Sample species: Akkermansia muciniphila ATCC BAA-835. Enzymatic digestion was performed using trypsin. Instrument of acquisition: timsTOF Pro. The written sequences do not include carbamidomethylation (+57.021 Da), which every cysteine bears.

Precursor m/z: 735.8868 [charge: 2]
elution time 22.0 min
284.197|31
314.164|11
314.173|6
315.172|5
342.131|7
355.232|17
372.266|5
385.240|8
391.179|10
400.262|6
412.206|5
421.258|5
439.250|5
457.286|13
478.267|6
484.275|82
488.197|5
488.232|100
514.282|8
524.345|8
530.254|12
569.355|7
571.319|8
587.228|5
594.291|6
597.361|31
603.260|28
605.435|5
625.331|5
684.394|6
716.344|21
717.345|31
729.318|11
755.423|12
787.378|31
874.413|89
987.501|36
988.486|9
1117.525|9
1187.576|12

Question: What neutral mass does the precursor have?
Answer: M = (m/z − 1.00728) × 2 = 1469.759 Da.

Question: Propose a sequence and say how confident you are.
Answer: GLIAEISALDPEDK (0.99)

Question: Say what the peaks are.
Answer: y4 488.23; y8 874.41; b5 484.28; y9 987.50; y7 787.38; b3 284.20; b6 597.36; y5 603.26; y6 716.34; b4 355.23; y11 1187.58; b8 755.42; y3 391.18; DPE internal 342.13; IAE internal 314.17; y11²⁺ 594.29; b7 684.39

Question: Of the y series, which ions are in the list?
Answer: y3, y4, y5, y6, y7, y8, y9 and y11.

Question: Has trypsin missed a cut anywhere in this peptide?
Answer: None present.